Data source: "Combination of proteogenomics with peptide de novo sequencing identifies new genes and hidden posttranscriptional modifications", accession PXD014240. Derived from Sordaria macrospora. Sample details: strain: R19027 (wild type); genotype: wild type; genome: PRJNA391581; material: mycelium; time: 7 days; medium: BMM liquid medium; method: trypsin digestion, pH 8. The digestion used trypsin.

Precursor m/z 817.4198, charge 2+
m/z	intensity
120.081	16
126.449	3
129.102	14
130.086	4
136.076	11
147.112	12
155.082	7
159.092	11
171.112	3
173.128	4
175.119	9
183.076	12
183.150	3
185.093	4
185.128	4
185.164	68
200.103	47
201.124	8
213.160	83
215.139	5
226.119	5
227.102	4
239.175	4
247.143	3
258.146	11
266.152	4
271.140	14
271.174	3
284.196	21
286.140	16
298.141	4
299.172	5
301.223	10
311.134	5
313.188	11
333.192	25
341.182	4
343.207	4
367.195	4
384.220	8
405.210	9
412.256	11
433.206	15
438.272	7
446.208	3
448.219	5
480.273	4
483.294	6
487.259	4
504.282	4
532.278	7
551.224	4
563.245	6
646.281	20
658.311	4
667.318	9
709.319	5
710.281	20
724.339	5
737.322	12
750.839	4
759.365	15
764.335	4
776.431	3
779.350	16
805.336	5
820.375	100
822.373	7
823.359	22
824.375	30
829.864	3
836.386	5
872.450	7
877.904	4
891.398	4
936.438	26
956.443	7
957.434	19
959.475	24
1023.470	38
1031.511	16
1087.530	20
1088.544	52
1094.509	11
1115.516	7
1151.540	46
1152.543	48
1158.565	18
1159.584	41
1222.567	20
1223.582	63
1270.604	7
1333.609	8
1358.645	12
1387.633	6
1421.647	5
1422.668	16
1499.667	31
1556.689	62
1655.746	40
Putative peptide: VLAQAGASIIM(ox)DDWK [0.99]
Elemental formula: C72H116N18O23S; Mass error: +4.2 ppm; Intensity explained: 43%; Bonds covered: 13 of 14; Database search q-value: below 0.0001; From protein: Uncharacterized protein (SMACR_02584, A0A8S8ZY91); Protein positions: 218-232; Order not shown by the fragments: V1-L2
Interpreted peaks: y1 147.112 | y2 333.192 | y3 448.219 | y4 563.245 | y5 710.281 | y6 823.359 | y7 936.438 | y8 1023.470 | y9 1094.509 | y10 1151.540 | y11 1222.567 | y13 1421.647 | b2 213.160 | b3 284.196 | b4 412.256 | b5 483.294 | y1-H2O 129.102 | y1-NH3 130.086 | y5-CH4SO 646.281 | y7-CH4SO 872.450 | y8-CH4SO 959.475 | y12-NH3 1333.609 | y12-NH3^2 667.318 | y14-NH3^2 759.365 | a2 185.164 | internal AGA 200.103 | internal AQA 271.140 | internal LAQ 313.188 | internal LAQA 384.220 | imm(W) 159.092 | y10 M+1 1152.543